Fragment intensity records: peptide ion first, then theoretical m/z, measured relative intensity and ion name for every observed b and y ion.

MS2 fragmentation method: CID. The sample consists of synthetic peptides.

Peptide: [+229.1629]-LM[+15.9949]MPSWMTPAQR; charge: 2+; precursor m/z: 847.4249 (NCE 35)
343.254 / 22 b1+
471.267 / 22 y4+
490.290 / 22 b2+
572.315 / 11 y5+
621.330 / 22 b3+
703.356 / 11 y6+
1073.520 / 100 y9+
1122.535 / 22 b7+
1204.560 / 22 y10+
1223.582 / 33 b8+
1351.596 / 11 y11+

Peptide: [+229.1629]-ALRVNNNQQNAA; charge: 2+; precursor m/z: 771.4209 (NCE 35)
301.207 / 3 b1+
414.291 / 3 b2+
506.298 / 4 b7++
531.252 / 3 y5+
564.779 / 2 y10++
570.393 / 11 b3+
621.321 / 3 y11++
634.357 / 33 b9++
645.295 / 2 y6+
669.461 / 12 b4+
691.379 / 100 b10++
726.897 / 74 b11++
759.338 / 2 y7+
783.504 / 5 b5+
897.547 / 4 b6+
1011.590 / 5 b7+
1128.550 / 2 y10+
1139.648 / 7 b8+
1241.635 / 3 y11+
1267.707 / 5 b9+

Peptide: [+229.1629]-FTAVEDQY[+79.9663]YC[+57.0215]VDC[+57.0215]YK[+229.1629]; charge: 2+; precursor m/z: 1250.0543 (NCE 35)
376.276 / 8 y1+
377.239 / 9 b1+
478.286 / 14 b2+
539.339 / 8 y2+
549.323 / 25 b3+
648.392 / 29 b4+
699.370 / 81 y3+
777.434 / 30 b5+
804.327 / 2 y9++
814.397 / 26 y4+
892.461 / 100 b6+
913.465 / 11 y5+
926.362 / 1 y11++
975.896 / 2 y12++
1020.520 / 16 b7+
1061.939 / 58 y14++
1073.496 / 23 y6+
1236.559 / 14 y7+
1263.550 / 8 b8+
1426.613 / 14 b9+
1479.589 / 11 y8+
1586.644 / 6 b10+
1607.647 / 10 y9+
1685.712 / 10 b11+
1722.674 / 27 y10+
1800.739 / 37 b12+
1851.717 / 9 y11+
1950.785 / 8 y12+
1960.770 / 3 b13+

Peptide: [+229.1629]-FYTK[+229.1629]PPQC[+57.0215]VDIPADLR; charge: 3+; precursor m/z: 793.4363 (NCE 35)
288.203 / 30 y2+
377.239 / 3 b1+
474.267 / 1 y4+
499.807 / 10 b4++
529.769 / 1 y9++
540.302 / 2 b2+
548.334 / 1 b5++
571.320 / 4 y5+
641.350 / 2 b3+
660.889 / 5 b7++
684.404 / 18 y6+
690.851 / 7 y12++
740.905 / 5 b8++
799.431 / 1 y7+
847.952 / 66 b10++
869.480 / 2 y13++
898.499 / 1 y8+
904.495 / 19 b11++
920.003 / 2 y14++
988.539 / 2 b13++
998.608 / 11 b4+
1001.535 / 6 y15++
1046.053 / 100 b14++
1058.530 / 2 y9+
1095.660 / 2 b5+
1102.595 / 2 b15++
1380.694 / 4 y12+

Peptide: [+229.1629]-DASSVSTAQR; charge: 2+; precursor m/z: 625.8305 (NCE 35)
175.119 / 2 y1+
303.178 / 5 y2+
331.185 / 3 y6++
345.197 / 96 b1+
374.215 / 8 y3+
416.234 / 31 b2+
418.217 / 1 y8++
475.262 / 18 y4+
503.266 / 27 b3+
562.294 / 31 y5+
590.298 / 52 b4+
661.363 / 31 y6+
689.367 / 63 b5+
748.395 / 30 y7+
776.399 / 43 b6+
835.427 / 55 y8+
877.446 / 30 b7+
906.464 / 100 y9+
948.484 / 41 b8+
1076.542 / 50 b9+

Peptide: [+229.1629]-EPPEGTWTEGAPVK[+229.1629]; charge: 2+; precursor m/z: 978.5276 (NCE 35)
359.213 / 10 b1+
376.276 / 7 y1+
456.266 / 1 b2+
572.397 / 21 y3+
643.434 / 2 y4+
682.361 / 6 b4+
700.456 / 12 y5+
739.382 / 1 b5+
750.898 / 3 y12++
799.425 / 100 y13++
829.498 / 3 y6+
840.430 / 2 b6+
930.546 / 5 y7+
1026.509 / 5 b7+
1116.625 / 4 y8+
1127.557 / 2 b8+
1217.673 / 1 y9+
1256.600 / 7 b9+
1274.694 / 7 y10+
1313.621 / 2 b10+
1384.658 / 13 b11+
1403.737 / 1 y11+
1500.790 / 2 y12+
1580.779 / 5 b13+
1597.842 / 23 y13+

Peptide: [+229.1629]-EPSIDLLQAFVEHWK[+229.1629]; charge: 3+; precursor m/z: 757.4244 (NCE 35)
350.211 / 16 y3++
359.213 / 23 b1+
376.276 / 91 y1+
414.732 / 11 y4++
456.266 / 10 b2+
464.266 / 11 y5++
537.800 / 12 y6++
543.298 / 7 b3+
562.355 / 100 y2+
573.319 / 24 y7++
637.348 / 19 y8++
656.382 / 8 b4+
693.890 / 15 y9++
699.414 / 59 y3+
750.432 / 9 y10++
771.409 / 39 b5+
807.946 / 3 y11++
828.457 / 47 y4+
854.959 / 46 b13++
884.493 / 54 b6+
908.004 / 24 y13++
927.525 / 35 y5+
947.999 / 18 b14++
956.530 / 67 y14++
997.577 / 42 b7+
1074.593 / 22 y6+
1125.635 / 9 b8+
1145.630 / 13 y7+
1196.672 / 14 b9+
1273.689 / 8 y8+
1343.741 / 9 b10+
1442.809 / 9 b11+
1571.852 / 18 b12+

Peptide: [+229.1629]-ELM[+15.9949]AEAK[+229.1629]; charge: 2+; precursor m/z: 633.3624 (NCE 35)
359.213 / 60 b1+
376.276 / 38 y1+
397.718 / 2 y5++
447.313 / 100 y2+
454.260 / 2 y6++
472.297 / 59 b2+
576.355 / 33 y3+
619.332 / 30 b3+
647.393 / 48 y4+
690.369 / 16 b4+
794.428 / 28 y5+
819.412 / 44 b5+
890.449 / 15 b6+
907.512 / 30 y6+

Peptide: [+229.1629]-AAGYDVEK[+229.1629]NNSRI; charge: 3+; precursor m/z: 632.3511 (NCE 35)
301.207 / 6 b1+
302.164 / 1 y5++
372.244 / 4 b2+
429.266 / 4 b3+
480.793 / 20 y6++
489.278 / 14 y4+
545.314 / 2 y7++
592.329 / 6 b4+
594.849 / 100 y8++
603.321 / 2 y5+
652.362 / 4 y9++
703.888 / 13 b9++
707.356 / 49 b5+
733.894 / 2 y10++
760.909 / 5 b10++
762.404 / 13 y11++
797.923 / 20 y12++
804.425 / 1 b11++
806.425 / 8 b6+
935.467 / 13 b7+
960.579 / 1 y6+
1089.621 / 1 y7+